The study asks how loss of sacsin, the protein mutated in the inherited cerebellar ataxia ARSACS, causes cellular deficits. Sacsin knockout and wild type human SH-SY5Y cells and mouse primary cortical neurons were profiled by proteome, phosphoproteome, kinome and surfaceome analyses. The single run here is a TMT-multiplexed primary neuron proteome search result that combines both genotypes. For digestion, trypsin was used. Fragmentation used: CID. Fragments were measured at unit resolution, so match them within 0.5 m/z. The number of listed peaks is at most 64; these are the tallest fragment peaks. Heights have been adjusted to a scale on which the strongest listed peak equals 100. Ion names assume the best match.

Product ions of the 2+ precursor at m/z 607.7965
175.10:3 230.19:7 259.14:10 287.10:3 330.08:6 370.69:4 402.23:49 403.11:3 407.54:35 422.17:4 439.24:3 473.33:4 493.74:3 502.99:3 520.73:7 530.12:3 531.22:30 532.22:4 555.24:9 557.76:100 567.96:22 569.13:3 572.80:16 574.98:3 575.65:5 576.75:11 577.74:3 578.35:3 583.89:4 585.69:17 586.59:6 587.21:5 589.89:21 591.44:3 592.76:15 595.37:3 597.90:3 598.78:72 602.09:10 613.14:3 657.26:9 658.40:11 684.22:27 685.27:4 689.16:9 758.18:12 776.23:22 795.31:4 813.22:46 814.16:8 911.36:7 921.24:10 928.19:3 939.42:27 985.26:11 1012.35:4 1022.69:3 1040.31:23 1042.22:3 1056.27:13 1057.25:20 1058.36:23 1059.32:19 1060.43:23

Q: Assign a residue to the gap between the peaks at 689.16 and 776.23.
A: A gap of 87.07 fits serine (S), residue mass 87.03.

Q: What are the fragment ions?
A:
598.78  precursor-18^2+
402.23  b2
813.22  y7
407.54  y7^2+
531.22  b3
684.22  y6
939.42  b7
1040.31  b8
776.23  b6
758.18  b6-18
602.09  b4
259.14  a1
921.24  b7-18
689.16  b5
814.16  y7 iso1
795.31  y7-18
532.22  b3 iso1
422.17  y3-17
685.27  y6 iso1
1012.35  a8
928.19  y8
439.24  y3
287.10  b1
613.14  y5
175.10  y1
403.11  b2 iso1

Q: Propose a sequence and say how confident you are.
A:
1) [+229.1629]-GDEASSYTR (prob. 99%)

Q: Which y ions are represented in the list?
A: y1, y3, y5, y6, y7 and y8.

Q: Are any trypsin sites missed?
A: No.

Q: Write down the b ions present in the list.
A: b1, b2, b3, b4, b5, b6, b7 and b8.

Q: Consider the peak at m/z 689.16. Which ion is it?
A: That peak, m/z 689.16, is b5: the first 5 residues (GDEAS), charge 1+.